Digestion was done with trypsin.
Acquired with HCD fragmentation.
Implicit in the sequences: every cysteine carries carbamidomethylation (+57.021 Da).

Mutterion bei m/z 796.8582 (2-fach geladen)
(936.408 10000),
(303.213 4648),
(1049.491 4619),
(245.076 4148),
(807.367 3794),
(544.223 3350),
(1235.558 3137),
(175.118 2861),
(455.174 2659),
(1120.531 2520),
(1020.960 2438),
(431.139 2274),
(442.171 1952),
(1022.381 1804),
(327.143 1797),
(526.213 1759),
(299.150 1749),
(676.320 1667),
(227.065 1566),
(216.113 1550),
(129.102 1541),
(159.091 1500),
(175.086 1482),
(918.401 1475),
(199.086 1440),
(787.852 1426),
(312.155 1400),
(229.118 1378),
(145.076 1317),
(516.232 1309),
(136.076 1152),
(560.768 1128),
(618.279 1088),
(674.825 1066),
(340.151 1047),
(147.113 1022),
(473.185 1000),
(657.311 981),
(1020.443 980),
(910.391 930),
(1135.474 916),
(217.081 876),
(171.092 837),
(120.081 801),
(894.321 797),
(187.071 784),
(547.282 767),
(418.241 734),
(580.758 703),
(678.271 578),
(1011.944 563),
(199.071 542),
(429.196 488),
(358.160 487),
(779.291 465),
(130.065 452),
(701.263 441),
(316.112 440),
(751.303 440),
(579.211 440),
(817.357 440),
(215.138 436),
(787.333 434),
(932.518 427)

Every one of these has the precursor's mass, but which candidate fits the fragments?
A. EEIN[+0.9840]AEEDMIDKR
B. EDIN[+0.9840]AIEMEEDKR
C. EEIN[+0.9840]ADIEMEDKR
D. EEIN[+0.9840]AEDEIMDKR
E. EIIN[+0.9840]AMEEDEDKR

Option B. Compare the matched b and y ions: 3 for A, 18 for B, 5 for C, 3 for D and 5 for E.

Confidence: 99%
Ions assigned:
y(1) 175.118
int N[+0.9840]A 187.071
a(2) 217.081
b(2)-H2O 227.065
int DI 229.118
b(2) 245.076
y(2) 303.213
b(3)-H2O 340.151
b(3) 358.160
y(3) 418.241
int N[+0.9840]AIE 429.196
b(4)-H2O 455.174
b(4) 473.185
a(5) 516.232
b(5)-H2O 526.213
b(5) 544.223
y(4) 547.282
y(9)++ 560.768
y(10)++ 618.279
b(6) 657.311
y(11)++ 674.825
y(5) 676.320
parent-H2O++ 787.852
y(6) 807.367
y(7)-H2O 918.401
y(7) 936.408
y(8) 1049.491
y(9) 1120.531
y(10) 1235.558